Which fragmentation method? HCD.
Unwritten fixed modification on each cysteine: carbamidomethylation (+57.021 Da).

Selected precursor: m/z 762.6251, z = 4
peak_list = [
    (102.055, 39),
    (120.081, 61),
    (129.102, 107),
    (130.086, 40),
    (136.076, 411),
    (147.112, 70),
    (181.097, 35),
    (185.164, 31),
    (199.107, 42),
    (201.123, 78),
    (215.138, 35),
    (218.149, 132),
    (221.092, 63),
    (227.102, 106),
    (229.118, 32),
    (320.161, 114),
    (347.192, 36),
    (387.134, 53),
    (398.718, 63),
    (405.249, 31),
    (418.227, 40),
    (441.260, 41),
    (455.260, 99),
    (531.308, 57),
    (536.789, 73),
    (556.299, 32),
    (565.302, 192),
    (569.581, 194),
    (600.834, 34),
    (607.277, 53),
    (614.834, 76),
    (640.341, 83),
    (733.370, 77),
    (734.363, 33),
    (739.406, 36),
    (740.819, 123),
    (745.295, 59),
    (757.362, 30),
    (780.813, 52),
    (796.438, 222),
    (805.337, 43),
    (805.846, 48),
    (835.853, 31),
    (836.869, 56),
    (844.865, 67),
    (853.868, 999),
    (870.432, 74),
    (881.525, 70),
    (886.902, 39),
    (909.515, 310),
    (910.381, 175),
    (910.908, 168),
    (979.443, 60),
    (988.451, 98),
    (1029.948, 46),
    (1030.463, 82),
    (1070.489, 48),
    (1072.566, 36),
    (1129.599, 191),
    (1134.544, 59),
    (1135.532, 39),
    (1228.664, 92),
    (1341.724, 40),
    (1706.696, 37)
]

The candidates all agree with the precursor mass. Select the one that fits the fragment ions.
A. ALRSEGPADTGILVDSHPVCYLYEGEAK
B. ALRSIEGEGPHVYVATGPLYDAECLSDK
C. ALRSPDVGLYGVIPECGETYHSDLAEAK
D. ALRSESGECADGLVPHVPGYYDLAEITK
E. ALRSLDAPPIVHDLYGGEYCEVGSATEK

The answer is C.

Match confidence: very strong
Fragment ions: 147.112: y1+ +K, 218.149: y2+ +A, 347.192: y3+ +E, 418.227: y4+ +A, 531.308: y5+ +L, 733.370: y7+ +SD, 870.432: y8+ +H, 1134.544: y10+ +TY, 740.819: y13++ +CGE, 805.337: y14++ +E, 853.868: y15++ +P, 569.581: y15+++, 607.277: y16+++ +I, 988.451: y18++ +GV, 640.341: b6+, 739.406: b7+ +V, 796.438: b8+ +G, 398.718: b8++, 909.515: b9+ +L, 455.260: b9++, 1072.566: b10+ +Y, 536.789: b10++, 1129.599: b11+ +G, 565.302: b11++, 1228.664: b12+ +V, 614.834: b12++, 129.102: y1-H2O+, 130.086: y1-NH3+, 201.123: y2-NH3+, 844.865: y15-H2O++, 979.443: y18-H2O++, 556.299: b11-H2O++, 199.107: internal PE-CO, 221.092: internal YG, 227.102: internal PE, 229.118: internal DL, 320.161: internal YGV, 387.134: internal PEC, 102.055: Imm-E, 136.076: Imm-Y, 805.846: y14++ iso1